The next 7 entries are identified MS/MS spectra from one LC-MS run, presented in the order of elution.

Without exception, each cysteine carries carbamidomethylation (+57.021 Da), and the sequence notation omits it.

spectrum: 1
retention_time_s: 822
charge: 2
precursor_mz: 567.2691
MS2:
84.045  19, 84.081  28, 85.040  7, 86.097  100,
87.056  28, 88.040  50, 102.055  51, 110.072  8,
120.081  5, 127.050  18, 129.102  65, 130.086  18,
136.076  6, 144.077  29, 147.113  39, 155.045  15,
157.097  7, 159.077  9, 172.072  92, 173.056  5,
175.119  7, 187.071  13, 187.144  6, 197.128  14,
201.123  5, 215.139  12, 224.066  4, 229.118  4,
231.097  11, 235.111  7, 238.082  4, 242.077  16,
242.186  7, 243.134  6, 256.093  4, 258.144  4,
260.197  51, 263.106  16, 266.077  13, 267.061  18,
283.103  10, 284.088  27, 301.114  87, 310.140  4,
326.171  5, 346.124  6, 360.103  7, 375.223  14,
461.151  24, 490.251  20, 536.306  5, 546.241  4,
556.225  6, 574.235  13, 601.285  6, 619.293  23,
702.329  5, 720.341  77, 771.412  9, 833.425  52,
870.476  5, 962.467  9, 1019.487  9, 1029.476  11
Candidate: NGEITEDDLK, 99%
Peak labels: 84.045 is Imm-E-H2O; 84.081 is Imm-K-NH3; 86.097 is Imm-L/I; 87.056 is a1+; 88.040 is Imm-D; 102.055 is Imm-E; 129.102 is y1-H2O+; 130.086 is y1-NH3+; 144.077 is a2+; 147.113 is y1+; 155.045 is b2-NH3+; 159.077 is internal GE-CO; 172.072 is b2+; 187.071 is internal GE; 187.144 is internal IT-CO; 197.128 is internal IT-H2O; 201.123 is internal DL-CO; 215.139 is internal IT; 229.118 is internal DL; 231.097 is internal TE; 242.186 is y2-H2O+; 243.134 is internal EI; 260.197 is y2+; 283.103 is b3-H2O+; 284.088 is b3-NH3+; 301.114 is b3+; 346.124 is internal TED; 360.103 is internal EDD; 375.223 is y3+; 461.151 is internal TEDD; 490.251 is y4+; 601.285 is y5-H2O+; 619.293 is y5+; 702.329 is y6-H2O+; 720.341 is y6+; 833.425 is y7+; 962.467 is y8+; 1019.487 is y9+

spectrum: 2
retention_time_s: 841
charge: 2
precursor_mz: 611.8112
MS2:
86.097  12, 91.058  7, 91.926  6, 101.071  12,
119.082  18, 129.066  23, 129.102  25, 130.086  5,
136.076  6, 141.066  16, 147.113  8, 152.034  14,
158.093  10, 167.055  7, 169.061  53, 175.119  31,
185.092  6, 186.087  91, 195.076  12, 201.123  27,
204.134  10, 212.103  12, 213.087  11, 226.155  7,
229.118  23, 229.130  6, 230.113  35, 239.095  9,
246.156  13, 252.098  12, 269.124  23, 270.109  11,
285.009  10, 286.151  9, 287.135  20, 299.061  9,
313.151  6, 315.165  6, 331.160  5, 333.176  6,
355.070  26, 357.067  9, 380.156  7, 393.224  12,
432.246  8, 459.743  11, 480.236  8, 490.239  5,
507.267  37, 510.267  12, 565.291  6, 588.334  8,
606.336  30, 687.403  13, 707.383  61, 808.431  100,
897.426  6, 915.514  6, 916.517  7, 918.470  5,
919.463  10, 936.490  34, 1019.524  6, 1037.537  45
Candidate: GQTQTTVNFAR, 99%
Peak labels: 101.071 is Imm-Q; 158.093 is a2+; 169.061 is b2-NH3+; 175.119 is y1+; 186.087 is b2+; 201.123 is internal TV; 212.103 is internal QT-H2O; 229.130 is y2-NH3+; 230.113 is internal QT; 246.156 is y2+; 269.124 is b3-H2O+; 270.109 is b3-NH3+; 287.135 is b3+; 313.151 is internal TQT-H2O; 315.165 is internal TVN; 331.160 is internal TQT; 393.224 is y3+; 459.743 is y8-H2O++; 490.239 is y4-NH3+; 507.267 is y4+; 510.267 is y9-H2O++; 606.336 is y5+; 707.383 is y6+; 808.431 is y7+; 919.463 is y8-NH3+; 936.490 is y8+; 1019.524 is y9-H2O+; 1037.537 is y9+

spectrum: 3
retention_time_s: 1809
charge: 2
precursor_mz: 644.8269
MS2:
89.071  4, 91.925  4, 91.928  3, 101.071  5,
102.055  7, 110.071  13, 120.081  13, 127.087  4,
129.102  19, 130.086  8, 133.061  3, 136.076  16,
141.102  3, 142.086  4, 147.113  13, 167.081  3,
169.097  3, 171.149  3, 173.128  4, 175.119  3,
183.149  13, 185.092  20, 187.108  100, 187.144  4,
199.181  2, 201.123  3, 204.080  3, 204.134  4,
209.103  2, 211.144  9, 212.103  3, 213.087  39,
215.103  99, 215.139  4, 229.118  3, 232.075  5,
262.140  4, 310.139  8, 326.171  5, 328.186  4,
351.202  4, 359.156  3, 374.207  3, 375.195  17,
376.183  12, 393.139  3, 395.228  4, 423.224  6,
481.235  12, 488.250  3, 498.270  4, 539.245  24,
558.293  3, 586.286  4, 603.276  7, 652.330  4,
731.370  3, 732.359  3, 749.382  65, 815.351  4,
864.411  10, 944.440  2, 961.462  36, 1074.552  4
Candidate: DVLPDPIYNDK, 99%
Peak labels: 129.102 is y1-H2O+; 130.086 is y1-NH3+; 136.076 is Imm-Y; 147.113 is y1+; 183.149 is internal LP-CO; 185.092 is internal PD-CO; 187.108 is a2+; 211.144 is internal LP; 213.087 is internal PD; 215.103 is b2+; 262.140 is y2+; 310.139 is internal PDP; 326.171 is internal LPD; 328.186 is b3+; 359.156 is y3-NH3+; 374.207 is internal PIY; 375.195 is y6++; 376.183 is y3+; 393.139 is internal YND; 423.224 is internal LPDP; 481.235 is y8++; 488.250 is internal PIYN; 539.245 is y4+; 586.286 is internal PDPIY; 603.276 is internal PIYND; 652.330 is y5+; 731.370 is y6-H2O+; 732.359 is y6-NH3+; 749.382 is y6+; 864.411 is y7+; 944.440 is y8-NH3+; 961.462 is y8+; 1074.552 is y9+

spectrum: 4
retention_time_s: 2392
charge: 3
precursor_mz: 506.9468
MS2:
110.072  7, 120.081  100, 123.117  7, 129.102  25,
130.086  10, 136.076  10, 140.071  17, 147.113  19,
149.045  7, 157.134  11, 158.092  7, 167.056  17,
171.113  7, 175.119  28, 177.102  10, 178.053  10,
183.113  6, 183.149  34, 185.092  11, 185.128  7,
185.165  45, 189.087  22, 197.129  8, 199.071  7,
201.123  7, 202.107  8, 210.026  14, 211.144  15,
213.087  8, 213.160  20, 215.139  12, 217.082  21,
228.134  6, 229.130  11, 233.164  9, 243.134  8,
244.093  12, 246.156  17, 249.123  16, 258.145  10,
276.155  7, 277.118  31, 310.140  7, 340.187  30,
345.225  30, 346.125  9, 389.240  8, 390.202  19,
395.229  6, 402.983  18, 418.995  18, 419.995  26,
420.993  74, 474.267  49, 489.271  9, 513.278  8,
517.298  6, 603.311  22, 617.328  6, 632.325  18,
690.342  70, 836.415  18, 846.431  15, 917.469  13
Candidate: VLFEIAGVSEEVAR, 99%
Peak labels: 120.081 is Imm-F; 158.092 is y1-NH3+; 175.119 is y1+; 185.165 is a2+; 213.160 is b2+; 228.134 is internal AGV; 229.130 is y2-NH3+; 246.156 is y2+; 345.225 is y3+; 346.125 is internal SEE; 390.202 is internal LFE; 474.267 is y4+; 489.271 is b4+; 603.311 is y5+; 690.342 is y6+; 846.431 is y8+; 917.469 is y9+

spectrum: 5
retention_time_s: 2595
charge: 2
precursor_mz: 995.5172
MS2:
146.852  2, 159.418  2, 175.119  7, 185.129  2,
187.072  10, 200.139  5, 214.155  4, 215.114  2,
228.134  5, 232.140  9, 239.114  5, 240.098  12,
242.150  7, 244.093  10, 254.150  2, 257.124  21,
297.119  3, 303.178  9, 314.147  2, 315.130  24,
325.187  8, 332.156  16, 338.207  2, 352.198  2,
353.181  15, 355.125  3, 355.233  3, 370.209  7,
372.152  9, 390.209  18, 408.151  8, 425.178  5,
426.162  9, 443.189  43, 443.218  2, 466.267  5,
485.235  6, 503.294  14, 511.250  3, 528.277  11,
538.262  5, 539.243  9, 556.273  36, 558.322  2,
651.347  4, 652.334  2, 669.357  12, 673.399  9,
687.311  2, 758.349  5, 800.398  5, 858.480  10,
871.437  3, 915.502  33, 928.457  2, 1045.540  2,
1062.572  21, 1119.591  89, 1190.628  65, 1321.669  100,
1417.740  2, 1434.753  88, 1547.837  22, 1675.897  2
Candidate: ADQQIIMAGFGGQGILSAGR, 99%
Peak labels: 175.119 is y1+; 187.072 is b2+; 214.155 is internal QI-CO; 215.114 is y2-NH3+; 232.140 is y2+; 242.150 is internal QI; 244.093 is internal DQ; 257.124 is internal QQ; 297.119 is b3-H2O+; 303.178 is y3+; 315.130 is b3+; 355.233 is internal QII; 370.209 is internal QQI; 372.152 is internal DQQ; 390.209 is y4+; 425.178 is b4-H2O+; 426.162 is b4-NH3+; 443.189 is b4+; 485.235 is internal DQQI; 503.294 is y5+; 528.277 is a5+; 538.262 is b5-H2O+; 539.243 is b5-NH3+; 556.273 is b5+; 651.347 is b6-H2O+; 652.334 is b6-NH3+; 669.357 is b6+; 673.399 is y7+; 800.398 is b7+; 858.480 is y9+; 871.437 is b8+; 915.502 is y10+; 928.457 is b9+; 1045.540 is y11-NH3+; 1062.572 is y11+; 1119.591 is y12+; 1190.628 is y13+; 1321.669 is y14+; 1434.753 is y15+; 1547.837 is y16+; 1675.897 is y17+

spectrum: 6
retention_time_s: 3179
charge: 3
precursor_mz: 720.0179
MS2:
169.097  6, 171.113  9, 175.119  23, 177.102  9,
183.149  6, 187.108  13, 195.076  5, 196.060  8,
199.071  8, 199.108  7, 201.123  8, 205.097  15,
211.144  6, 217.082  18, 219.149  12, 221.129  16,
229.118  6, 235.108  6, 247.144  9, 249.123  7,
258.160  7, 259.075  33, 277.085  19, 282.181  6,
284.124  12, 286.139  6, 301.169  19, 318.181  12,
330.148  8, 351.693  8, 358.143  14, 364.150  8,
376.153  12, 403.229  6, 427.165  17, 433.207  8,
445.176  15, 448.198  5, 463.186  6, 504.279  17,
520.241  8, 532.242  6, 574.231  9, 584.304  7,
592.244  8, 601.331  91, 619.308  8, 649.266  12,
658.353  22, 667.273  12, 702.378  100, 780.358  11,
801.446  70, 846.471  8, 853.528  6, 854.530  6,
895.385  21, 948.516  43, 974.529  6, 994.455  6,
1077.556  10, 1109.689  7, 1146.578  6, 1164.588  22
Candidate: EM(+15.99)VSFGLDVSEFVTPTVER, 99%
Peak labels: 169.097 is internal VS-H2O; 171.113 is internal GL; 175.119 is y1+; 177.102 is internal FG-CO; 187.108 is internal VS; 199.071 is internal SE-H2O; 199.108 is internal TP; 201.123 is internal VT; 205.097 is internal FG; 217.082 is internal SE; 219.149 is internal FV-CO; 229.118 is internal LD; 235.108 is internal SF; 247.144 is internal FV; 259.075 is b2-H2O+; 277.085 is b2+; 286.139 is internal GLD; 301.169 is y5++; 318.181 is internal FGL; 351.693 is y6++; 358.143 is b3-H2O+; 364.150 is internal SEF; 376.153 is b3+; 403.229 is y3+; 433.207 is internal FGLD; 445.176 is b4-H2O+; 463.186 is b4+; 504.279 is y4+; 584.304 is y5-NH3+; 592.244 is b5-H2O+; 601.331 is y5+; 649.266 is b6-H2O+; 667.273 is b6+; 702.378 is y6+; 780.358 is b7+; 801.446 is y7+; 895.385 is b8+; 948.516 is y8+; 994.455 is b9+; 1077.556 is y9+; 1146.578 is y10-H2O+; 1164.588 is y10+

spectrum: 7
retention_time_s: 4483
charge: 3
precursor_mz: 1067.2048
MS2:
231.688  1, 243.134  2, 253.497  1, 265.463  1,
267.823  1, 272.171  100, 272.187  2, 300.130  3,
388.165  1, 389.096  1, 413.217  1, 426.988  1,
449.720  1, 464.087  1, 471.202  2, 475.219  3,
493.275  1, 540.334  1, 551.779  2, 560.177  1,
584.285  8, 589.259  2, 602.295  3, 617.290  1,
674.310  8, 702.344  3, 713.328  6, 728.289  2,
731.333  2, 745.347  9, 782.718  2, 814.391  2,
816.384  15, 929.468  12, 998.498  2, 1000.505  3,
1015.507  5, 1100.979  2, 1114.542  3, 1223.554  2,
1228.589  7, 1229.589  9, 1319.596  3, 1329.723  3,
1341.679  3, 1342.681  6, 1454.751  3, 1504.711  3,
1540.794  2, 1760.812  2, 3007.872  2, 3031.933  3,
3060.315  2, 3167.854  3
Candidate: GCIGTIEPVYDNLALEIINNAIAAGTEDPR, 99%
Peak labels: 243.134 is internal IE; 272.171 is y2+; 300.130 is internal NNA; 388.165 is b4+; 413.217 is internal INNA; 471.202 is b5-H2O+; 475.219 is internal PVYD; 584.285 is b6-H2O+; 589.259 is internal PVYDN; 602.295 is b6+; 617.290 is y5+; 674.310 is y6+; 702.344 is internal PVYDNL; 713.328 is b7-H2O+; 731.333 is b7+; 745.347 is y7+; 816.384 is y8+; 929.468 is y9+; 1000.505 is y10+; 1114.542 is y11+; 1228.589 is y12+; 1229.589 is y12+ isotope; 1319.596 is b12+; 1341.679 is y13+; 1454.751 is y14+

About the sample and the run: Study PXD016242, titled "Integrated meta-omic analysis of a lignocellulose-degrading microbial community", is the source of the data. Proteins were cut into peptides with trypsin. Fragment spectra were generated by HCD and measured on Q Exactive.